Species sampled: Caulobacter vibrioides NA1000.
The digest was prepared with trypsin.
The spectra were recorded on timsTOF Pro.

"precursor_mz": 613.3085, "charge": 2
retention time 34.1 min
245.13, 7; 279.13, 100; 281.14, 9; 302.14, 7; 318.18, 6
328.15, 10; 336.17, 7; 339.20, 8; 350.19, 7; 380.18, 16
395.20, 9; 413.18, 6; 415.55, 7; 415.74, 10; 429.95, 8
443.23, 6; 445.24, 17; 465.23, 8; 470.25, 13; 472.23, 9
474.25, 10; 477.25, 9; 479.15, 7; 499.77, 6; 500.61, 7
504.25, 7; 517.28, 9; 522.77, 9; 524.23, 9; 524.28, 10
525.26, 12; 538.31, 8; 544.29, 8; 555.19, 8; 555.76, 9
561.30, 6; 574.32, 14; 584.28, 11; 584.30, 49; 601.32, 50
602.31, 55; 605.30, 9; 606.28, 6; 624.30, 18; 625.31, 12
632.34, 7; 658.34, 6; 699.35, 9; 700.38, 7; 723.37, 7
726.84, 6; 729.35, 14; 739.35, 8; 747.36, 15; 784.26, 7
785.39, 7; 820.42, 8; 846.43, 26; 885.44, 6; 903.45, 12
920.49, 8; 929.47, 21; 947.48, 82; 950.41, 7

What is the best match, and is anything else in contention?
SKADTVPFTPY
Chance of being right: 99%

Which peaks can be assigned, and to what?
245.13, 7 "internal PF"; 279.13, 100 "y2"; 281.14, 9 "unknown"; 302.14, 7 "unknown"; 318.18, 6 "unknown"
328.15, 10 "unknown"; 336.17, 7 "unknown"; 339.20, 8 "unknown"; 350.19, 7 "b7^2+"; 380.18, 16 "y3"
395.20, 9 "unknown"; 413.18, 6 "unknown"; 415.55, 7 "unknown"; 415.74, 10 "unknown"; 429.95, 8 "unknown"
443.23, 6 "unknown"; 445.24, 17 "internal TVPF"; 465.23, 8 "b9-H2O^2+"; 470.25, 13 "unknown"; 472.23, 9 "unknown"
474.25, 10 "b9^2+"; 477.25, 9 "unknown"; 479.15, 7 "unknown"; 499.77, 6 "unknown"; 500.61, 7 "unknown"
504.25, 7 "unknown"; 517.28, 9 "unknown"; 522.77, 9 "b10^2+"; 524.23, 9 "unknown"; 524.28, 10 "unknown"
525.26, 12 "unknown"; 538.31, 8 "unknown"; 544.29, 8 "unknown"; 555.19, 8 "unknown"; 555.76, 9 "unknown"
561.30, 6 "unknown"; 574.32, 14 "a6"; 584.28, 11 "unknown"; 584.30, 49 "b6-H2O"; 601.32, 50 "unknown"
602.31, 55 "b6"; 605.30, 9 "unknown"; 606.28, 6 "y5-H2O"; 624.30, 18 "y5"; 625.31, 12 "unknown"
632.34, 7 "unknown"; 658.34, 6 "unknown"; 699.35, 9 "b7"; 700.38, 7 "unknown"; 723.37, 7 "y6"
726.84, 6 "unknown"; 729.35, 14 "unknown"; 739.35, 8 "unknown"; 747.36, 15 "unknown"; 784.26, 7 "unknown"
785.39, 7 "unknown"; 820.42, 8 "unknown"; 846.43, 26 "b8"; 885.44, 6 "unknown"; 903.45, 12 "unknown"
920.49, 8 "unknown"; 929.47, 21 "b9-H2O"; 947.48, 82 "b9"; 950.41, 7 "unknown"

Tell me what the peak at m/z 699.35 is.
What appears at m/z 699.35 is b7, namely the first 7 residues (SKADTVP), charge 1+.

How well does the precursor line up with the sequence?
Theoretical m/z = 613.3086, thus error = -0.2 ppm.

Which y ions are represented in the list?
y2, y3, y5 and y6.